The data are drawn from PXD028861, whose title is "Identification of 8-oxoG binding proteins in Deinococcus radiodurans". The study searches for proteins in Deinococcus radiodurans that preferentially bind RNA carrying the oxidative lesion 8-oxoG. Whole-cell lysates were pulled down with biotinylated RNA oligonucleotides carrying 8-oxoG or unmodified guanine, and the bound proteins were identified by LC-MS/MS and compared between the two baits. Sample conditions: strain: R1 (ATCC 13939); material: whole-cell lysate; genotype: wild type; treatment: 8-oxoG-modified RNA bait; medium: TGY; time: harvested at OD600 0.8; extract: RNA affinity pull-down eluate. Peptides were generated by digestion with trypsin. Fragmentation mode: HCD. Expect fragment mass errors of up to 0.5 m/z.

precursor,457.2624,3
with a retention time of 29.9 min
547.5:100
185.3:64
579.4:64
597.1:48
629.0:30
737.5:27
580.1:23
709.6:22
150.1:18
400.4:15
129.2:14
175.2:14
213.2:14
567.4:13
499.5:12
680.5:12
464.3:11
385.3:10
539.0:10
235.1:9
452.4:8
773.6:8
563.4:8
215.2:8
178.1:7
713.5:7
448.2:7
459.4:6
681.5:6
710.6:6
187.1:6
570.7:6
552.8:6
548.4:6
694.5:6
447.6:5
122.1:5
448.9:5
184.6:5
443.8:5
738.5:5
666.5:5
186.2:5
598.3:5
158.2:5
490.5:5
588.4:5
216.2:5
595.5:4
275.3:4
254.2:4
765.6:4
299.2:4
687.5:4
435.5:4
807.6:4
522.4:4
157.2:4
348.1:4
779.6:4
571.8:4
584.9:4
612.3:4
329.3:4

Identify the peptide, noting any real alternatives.
LVNNRPIVAAM(ox)R - 0.99

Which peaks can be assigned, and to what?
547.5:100 n/a
185.3:64 a2
579.4:64 y10²⁺
597.1:48 n/a
629.0:30 y11²⁺
737.5:27 n/a
580.1:23 n/a
709.6:22 n/a
150.1:18 n/a
400.4:15 n/a
129.2:14 n/a
175.2:14 y1
213.2:14 b2
567.4:13 n/a
499.5:12 n/a
680.5:12 n/a
464.3:11 y4
385.3:10 n/a
539.0:10 n/a
235.1:9 n/a
452.4:8 n/a
773.6:8 y7
563.4:8 y5
215.2:8 n/a
178.1:7 n/a
713.5:7 n/a
448.2:7 n/a
459.4:6 n/a
681.5:6 n/a
710.6:6 n/a
187.1:6 n/a
570.7:6 n/a
552.8:6 n/a
548.4:6 n/a
694.5:6 b6
447.6:5 n/a
122.1:5 n/a
448.9:5 n/a
184.6:5 n/a
443.8:5 n/a
738.5:5 n/a
666.5:5 n/a
186.2:5 n/a
598.3:5 n/a
158.2:5 y1-NH3
490.5:5 n/a
588.4:5 n/a
216.2:5 n/a
595.5:4 n/a
275.3:4 n/a
254.2:4 n/a
765.6:4 n/a
299.2:4 n/a
687.5:4 n/a
435.5:4 n/a
807.6:4 b7
522.4:4 y9²⁺
157.2:4 y1-H2O
348.1:4 n/a
779.6:4 n/a
571.8:4 n/a
584.9:4 n/a
612.3:4 n/a
329.3:4 n/a